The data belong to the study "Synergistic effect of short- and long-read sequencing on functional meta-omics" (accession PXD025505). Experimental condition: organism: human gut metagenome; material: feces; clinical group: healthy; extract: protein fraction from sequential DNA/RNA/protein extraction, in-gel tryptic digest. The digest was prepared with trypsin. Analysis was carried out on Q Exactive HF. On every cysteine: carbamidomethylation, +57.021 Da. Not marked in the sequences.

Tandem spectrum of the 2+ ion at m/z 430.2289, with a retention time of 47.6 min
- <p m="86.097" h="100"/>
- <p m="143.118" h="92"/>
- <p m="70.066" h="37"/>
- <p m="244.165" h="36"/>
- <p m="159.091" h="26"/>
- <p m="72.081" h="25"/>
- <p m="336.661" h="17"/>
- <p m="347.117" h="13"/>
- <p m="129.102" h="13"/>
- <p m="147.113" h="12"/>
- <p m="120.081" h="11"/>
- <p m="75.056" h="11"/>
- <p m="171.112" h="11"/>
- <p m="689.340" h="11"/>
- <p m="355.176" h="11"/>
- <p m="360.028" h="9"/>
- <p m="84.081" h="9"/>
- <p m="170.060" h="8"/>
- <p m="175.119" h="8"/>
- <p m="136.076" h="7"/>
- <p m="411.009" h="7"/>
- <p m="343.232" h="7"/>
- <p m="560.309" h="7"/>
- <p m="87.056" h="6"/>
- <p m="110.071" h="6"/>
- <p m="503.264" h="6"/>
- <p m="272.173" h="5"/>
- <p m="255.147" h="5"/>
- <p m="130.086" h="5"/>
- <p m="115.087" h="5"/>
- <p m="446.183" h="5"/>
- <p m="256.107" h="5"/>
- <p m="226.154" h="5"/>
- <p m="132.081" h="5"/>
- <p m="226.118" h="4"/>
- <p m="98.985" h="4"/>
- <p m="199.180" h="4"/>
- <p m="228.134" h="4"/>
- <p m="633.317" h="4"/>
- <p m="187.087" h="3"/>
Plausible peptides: {"GIWCVPK": 0.95}
Elemental formula: C40H62N10O9S
Calculated mass: 858.4422 Da
Share of listed intensity explained: 75%
Backbone bonds with an ion: 5 of 6
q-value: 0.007
Precursor neutral mass: 858.443 Da
Order not shown by the fragments: G1-I2
Peak labels: 86.097 -> immonium L/I, 143.118 -> a2, 70.066 -> immonium P, 244.165 -> y2, 159.091 -> immonium W, 72.081 -> immonium V, 336.661 -> y5-17^2, 347.117 -> int WC, 129.102 -> y1-18, 147.113 -> y1, 171.112 -> b2, 689.340 -> y5, 84.081 -> immonium K-17, 343.232 -> y3, 503.264 -> y4, 130.086 -> y1-17, 446.183 -> int WCV, 226.154 -> y2-18